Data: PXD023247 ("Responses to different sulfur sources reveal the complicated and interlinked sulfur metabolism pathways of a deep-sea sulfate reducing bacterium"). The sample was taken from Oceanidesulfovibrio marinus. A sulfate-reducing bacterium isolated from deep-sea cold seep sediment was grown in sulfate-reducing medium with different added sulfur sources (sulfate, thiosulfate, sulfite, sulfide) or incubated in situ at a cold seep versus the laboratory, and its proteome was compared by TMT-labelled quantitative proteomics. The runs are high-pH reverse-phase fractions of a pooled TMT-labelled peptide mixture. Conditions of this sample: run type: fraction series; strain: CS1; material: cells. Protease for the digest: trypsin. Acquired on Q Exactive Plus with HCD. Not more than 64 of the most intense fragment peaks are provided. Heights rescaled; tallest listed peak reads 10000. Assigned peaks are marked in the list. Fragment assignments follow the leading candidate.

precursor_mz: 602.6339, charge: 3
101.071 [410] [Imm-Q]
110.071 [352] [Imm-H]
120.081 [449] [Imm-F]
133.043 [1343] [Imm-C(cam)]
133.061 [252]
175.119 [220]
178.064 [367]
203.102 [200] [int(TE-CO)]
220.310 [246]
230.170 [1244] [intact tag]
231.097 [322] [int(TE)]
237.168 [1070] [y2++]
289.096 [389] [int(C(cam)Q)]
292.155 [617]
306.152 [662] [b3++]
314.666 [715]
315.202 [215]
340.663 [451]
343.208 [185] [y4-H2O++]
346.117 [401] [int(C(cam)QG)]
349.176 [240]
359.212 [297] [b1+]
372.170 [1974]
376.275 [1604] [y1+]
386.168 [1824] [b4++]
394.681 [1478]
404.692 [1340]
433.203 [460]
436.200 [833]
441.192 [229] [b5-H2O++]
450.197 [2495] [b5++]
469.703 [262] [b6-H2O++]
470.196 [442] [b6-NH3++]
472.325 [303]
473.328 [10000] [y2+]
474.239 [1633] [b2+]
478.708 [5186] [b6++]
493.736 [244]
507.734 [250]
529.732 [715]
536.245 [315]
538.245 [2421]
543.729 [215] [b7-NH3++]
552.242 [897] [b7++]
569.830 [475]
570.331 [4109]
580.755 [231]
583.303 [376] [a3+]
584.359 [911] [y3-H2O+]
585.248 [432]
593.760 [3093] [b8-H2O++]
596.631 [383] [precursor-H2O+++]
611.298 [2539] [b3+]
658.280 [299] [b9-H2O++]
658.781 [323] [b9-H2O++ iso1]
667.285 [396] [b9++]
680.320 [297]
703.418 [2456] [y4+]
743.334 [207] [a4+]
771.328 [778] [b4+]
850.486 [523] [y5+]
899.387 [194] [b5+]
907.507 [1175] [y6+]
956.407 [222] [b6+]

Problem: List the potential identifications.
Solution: (tmt)-EDHC(cam)QGFTEPK(tmt)
ID confidence: secure, 99%